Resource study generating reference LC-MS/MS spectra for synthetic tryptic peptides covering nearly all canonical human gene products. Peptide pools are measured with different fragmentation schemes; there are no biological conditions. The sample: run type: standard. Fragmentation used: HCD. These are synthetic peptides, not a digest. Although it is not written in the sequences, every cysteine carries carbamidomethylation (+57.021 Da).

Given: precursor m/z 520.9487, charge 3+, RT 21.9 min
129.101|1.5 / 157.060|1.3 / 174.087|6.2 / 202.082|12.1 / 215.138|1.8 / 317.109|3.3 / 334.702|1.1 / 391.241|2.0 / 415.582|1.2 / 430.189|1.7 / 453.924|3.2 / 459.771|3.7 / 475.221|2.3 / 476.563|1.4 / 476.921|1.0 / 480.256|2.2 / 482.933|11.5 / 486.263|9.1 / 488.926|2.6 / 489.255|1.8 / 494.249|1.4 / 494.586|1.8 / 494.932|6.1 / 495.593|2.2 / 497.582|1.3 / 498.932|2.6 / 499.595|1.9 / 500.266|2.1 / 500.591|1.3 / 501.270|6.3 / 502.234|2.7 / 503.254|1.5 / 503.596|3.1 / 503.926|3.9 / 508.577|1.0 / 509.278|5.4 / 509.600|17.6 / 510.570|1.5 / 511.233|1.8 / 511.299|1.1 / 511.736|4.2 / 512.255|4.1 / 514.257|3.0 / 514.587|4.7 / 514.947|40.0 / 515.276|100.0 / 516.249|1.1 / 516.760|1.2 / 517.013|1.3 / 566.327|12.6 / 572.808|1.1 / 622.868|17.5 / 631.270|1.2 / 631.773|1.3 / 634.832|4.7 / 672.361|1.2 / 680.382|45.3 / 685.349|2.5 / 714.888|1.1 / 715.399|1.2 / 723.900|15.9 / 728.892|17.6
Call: NSDLNVHLRVHTR, almost certain
Mods: none
Monoisotopic mass: 1559.8281 Da
Mass error: -2.4 ppm
Explained intensity: 68%
Assignments:
129.101|1.5 n/a / 157.060|1.3 n/a / 174.087|6.2 a2+ / 202.082|12.1 b2+ / 215.138|1.8 n/a / 317.109|3.3 b3+ / 334.702|1.1 y5++ / 391.241|2.0 y6++ / 415.582|1.2 y10+++ / 430.189|1.7 b4+ / 453.924|3.2 y11+++ / 459.771|3.7 y7++ / 475.221|2.3 n/a / 476.563|1.4 n/a / 476.921|1.0 n/a / 480.256|2.2 n/a / 482.933|11.5 y12+++ / 486.263|9.1 n/a / 488.926|2.6 n/a / 489.255|1.8 n/a / 494.249|1.4 n/a / 494.586|1.8 n/a / 494.932|6.1 n/a / 495.593|2.2 n/a / 497.582|1.3 n/a / 498.932|2.6 n/a / 499.595|1.9 n/a / 500.266|2.1 n/a / 500.591|1.3 n/a / 501.270|6.3 n/a / 502.234|2.7 n/a / 503.254|1.5 n/a / 503.596|3.1 n/a / 503.926|3.9 n/a / 508.577|1.0 n/a / 509.278|5.4 n/a / 509.600|17.6 n/a / 510.570|1.5 n/a / 511.233|1.8 n/a / 511.299|1.1 n/a / 511.736|4.2 n/a / 512.255|4.1 n/a / 514.257|3.0 n/a / 514.587|4.7 n/a / 514.947|40.0 parent-H2O+++ / 515.276|100.0 parent-NH3+++ / 516.249|1.1 n/a / 516.760|1.2 b9-NH3++ / 517.013|1.3 n/a / 566.327|12.6 y9++ / 572.808|1.1 n/a / 622.868|17.5 y10++ / 631.270|1.2 n/a / 631.773|1.3 n/a / 634.832|4.7 b11-NH3++ / 672.361|1.2 n/a / 680.382|45.3 y11++ / 685.349|2.5 b12-NH3++ / 714.888|1.1 y12-H2O++ / 715.399|1.2 n/a / 723.900|15.9 y12++ / 728.892|17.6 n/a